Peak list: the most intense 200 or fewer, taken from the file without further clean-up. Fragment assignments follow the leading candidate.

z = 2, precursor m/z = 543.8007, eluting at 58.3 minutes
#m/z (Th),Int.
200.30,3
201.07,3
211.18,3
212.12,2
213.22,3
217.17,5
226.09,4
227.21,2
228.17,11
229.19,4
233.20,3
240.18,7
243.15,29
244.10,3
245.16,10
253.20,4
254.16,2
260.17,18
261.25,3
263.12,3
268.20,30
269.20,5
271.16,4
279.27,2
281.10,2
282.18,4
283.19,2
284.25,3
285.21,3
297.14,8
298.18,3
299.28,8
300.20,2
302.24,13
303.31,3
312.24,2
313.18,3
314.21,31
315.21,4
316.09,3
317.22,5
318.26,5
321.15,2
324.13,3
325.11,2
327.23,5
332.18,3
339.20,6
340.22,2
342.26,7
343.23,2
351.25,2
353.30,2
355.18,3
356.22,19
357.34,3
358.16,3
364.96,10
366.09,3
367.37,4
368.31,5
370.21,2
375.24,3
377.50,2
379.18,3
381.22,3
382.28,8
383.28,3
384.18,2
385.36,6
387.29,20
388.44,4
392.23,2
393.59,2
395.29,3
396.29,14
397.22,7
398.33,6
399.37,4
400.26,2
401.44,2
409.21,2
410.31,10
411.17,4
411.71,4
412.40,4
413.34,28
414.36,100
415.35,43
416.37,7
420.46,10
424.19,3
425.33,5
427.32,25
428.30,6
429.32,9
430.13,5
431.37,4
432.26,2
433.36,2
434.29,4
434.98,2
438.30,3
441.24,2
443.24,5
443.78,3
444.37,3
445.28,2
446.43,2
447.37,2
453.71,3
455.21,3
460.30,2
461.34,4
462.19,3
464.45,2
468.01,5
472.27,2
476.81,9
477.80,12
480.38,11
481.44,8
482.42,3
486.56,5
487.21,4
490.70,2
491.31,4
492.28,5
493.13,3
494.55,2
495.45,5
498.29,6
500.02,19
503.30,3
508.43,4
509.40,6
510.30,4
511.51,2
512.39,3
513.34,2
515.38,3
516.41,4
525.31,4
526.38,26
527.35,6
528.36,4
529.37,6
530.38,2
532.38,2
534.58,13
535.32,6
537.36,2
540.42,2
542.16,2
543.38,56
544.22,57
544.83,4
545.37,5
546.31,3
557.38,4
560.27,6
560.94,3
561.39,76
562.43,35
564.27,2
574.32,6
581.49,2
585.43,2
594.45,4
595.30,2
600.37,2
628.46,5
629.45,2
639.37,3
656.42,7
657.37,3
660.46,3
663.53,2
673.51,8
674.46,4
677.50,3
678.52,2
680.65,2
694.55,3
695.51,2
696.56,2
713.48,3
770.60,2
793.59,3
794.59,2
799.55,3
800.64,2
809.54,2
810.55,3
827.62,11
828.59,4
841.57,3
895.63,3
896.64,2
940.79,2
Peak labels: y2 +LQ = 260.17, y3 +G = 317.22, y4 +P = 414.36, y5 +F = 561.39, y6 +V = 660.46, b2 +IN = 228.17, b3 +Q = 356.22, b4 +A = 427.32, b5 +V = 526.38, b6 +F = 673.51, b8 +PG = 827.62, y2-NH3 = 243.15, y3-H2O = 299.28, y4-H2O = 396.29, b2-NH3 = 211.18, b3-NH3 = 339.20, b4-NH3 = 410.31, b6-NH3 = 656.42, b3 isotope = 357.34, b4-NH3 isotope = 411.17, b4 isotope = 428.30, b5 isotope = 527.35, y5 isotope = 562.43, b6-NH3 isotope = 657.37, b6 isotope = 674.46, b8 isotope = 828.59
Best hit: INQAVFPGLQ 99%
Precursor mass error: -0.1 ppm
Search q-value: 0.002
Specificity: one end was not made by the enzyme
Order taken from the database: I1-N2, L9-Q10

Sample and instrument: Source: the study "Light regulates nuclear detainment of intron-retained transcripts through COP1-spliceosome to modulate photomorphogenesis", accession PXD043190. Organism: Arabidopsis thaliana. For digestion, trypsin was used. The fragmentation method was HCD, and the measurements were made on Orbitrap Fusion. MS2 resolution: low (0.5 m/z tolerance).